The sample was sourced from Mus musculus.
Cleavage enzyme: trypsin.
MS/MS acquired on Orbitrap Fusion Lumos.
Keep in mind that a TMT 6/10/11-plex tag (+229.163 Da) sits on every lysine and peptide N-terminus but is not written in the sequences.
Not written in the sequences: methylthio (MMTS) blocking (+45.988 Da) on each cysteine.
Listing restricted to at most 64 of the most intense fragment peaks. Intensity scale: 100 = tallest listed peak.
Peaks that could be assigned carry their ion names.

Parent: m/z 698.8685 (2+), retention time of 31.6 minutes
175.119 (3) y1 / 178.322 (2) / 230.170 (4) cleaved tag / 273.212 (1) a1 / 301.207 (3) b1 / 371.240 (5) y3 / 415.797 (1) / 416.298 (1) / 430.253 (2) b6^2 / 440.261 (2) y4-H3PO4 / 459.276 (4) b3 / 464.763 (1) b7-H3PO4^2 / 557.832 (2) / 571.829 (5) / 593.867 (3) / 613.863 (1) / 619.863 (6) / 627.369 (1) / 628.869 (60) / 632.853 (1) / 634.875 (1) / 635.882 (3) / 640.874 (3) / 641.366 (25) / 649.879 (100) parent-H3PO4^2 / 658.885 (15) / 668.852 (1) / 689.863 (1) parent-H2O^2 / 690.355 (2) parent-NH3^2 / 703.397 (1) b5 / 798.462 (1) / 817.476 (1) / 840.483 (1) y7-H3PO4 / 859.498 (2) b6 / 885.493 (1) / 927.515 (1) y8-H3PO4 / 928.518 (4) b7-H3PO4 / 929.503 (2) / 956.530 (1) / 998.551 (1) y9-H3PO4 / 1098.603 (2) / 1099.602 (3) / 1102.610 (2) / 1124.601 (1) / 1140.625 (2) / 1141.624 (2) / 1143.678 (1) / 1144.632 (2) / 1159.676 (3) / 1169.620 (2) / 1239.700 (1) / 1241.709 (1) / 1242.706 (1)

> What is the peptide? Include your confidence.
1) AASPFRS(+79.97)PVR (high, 99%)

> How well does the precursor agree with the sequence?
Theory gives m/z 698.8686; the error is then -0.2 ppm.

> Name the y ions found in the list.
y1 and y3.

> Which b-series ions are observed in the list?
b1, b3, b5 and b6.

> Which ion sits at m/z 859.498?
m/z 859.498 is labelled b6, which refers to the first 6 residues (AASPFR), charge 1+.